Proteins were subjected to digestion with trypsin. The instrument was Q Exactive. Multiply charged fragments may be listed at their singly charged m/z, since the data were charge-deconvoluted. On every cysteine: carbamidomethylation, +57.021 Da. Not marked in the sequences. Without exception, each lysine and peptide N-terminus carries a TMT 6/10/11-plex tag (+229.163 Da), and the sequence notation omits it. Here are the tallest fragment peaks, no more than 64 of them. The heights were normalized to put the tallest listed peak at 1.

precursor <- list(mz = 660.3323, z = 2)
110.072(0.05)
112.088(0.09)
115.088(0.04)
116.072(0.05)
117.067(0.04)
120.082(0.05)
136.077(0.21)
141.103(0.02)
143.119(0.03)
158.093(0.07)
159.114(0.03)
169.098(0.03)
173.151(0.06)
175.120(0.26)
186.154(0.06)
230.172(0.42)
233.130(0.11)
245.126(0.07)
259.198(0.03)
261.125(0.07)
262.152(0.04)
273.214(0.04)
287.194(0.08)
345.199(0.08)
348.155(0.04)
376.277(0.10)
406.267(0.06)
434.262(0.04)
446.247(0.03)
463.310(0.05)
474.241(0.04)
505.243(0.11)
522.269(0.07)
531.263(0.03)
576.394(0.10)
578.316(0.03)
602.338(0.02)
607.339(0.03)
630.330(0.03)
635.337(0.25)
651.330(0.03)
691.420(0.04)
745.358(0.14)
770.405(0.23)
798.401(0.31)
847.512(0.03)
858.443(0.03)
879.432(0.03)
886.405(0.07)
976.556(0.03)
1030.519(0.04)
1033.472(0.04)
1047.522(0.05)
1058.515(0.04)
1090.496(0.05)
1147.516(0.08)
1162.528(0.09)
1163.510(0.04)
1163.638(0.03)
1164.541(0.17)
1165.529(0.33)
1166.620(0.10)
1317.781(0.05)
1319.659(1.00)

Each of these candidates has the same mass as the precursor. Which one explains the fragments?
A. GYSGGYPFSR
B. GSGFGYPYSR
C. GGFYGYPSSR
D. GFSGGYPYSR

D (GFSGGYPYSR).

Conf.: near certain
Peaks accounted for: 175.12 [y1], 262.15 [y2], 522.27 [y4], 886.41 [y8], 1033.47 [y9], 287.19 [b1], 434.26 [b2], 578.32 [b4], 635.34 [b5], 798.40 [b6], 1058.52 [b8], 158.09 [y1-NH3], 245.13 [y2-NH3], 505.24 [y4-NH3], 259.20 [a1], 406.27 [a2], 607.34 [a5], 770.41 [a6], 1030.52 [a8], 651.33 [precursor-H2O²⁺], 1319.66 [precursor], 348.16 [internal PYS], 112.09 [R-NH3 immonium], 120.08 [F immonium], 136.08 [Y immonium], 230.17 [cleaved tag]